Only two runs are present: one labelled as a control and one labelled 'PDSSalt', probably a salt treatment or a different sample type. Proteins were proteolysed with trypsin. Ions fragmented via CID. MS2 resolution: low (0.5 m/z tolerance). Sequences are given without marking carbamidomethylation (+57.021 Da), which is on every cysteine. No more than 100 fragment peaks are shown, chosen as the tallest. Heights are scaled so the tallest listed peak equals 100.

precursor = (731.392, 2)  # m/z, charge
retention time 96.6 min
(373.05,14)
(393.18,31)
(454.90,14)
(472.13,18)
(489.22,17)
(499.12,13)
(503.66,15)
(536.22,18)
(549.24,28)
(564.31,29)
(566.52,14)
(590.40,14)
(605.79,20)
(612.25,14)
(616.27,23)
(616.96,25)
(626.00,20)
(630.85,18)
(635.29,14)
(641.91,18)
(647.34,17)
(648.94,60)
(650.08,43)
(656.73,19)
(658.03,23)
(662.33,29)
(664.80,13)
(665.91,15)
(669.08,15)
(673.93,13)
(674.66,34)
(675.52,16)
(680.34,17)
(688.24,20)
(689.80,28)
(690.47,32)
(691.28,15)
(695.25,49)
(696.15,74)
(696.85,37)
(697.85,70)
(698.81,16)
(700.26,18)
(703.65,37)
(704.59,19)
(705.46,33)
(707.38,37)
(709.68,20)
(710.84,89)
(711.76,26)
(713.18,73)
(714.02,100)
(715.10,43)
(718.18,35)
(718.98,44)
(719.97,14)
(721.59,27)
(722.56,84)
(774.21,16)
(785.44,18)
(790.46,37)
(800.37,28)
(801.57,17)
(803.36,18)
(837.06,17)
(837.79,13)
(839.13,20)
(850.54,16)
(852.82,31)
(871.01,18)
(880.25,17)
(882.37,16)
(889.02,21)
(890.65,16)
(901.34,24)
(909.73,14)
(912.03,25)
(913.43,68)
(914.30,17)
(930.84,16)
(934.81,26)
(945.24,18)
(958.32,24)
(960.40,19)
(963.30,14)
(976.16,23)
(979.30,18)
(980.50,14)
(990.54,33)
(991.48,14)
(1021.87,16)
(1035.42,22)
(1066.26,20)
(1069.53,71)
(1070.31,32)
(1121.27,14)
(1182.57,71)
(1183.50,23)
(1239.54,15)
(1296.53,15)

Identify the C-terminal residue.
F = phenylalanine.

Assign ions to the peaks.
393.18 -> y4; 549.24 -> y6; 662.33 -> y7; 990.54 -> y11; 373.05 -> b4; 472.13 -> b5; 800.37 -> b9; 913.43 -> b10; 1069.53 -> b12; 1182.57 -> b13; 612.25 -> b7-H2O; 722.56 -> p-H2O++; 801.57 -> b9 iso1; 914.30 -> b10 iso1; 991.48 -> y11 iso1; 1183.50 -> b13 iso1

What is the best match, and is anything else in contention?
1. GPSMVTGGLIGVLGGF: 98%

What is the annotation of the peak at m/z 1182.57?
At m/z 1182.57 the ion is b13, which denotes the first 13 residues (GPSMVTGGLIGVL), charge 1+.

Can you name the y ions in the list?
y4, y6, y7 and y11.

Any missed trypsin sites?
It has none.

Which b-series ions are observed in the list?
b4, b5, b9, b10, b12 and b13.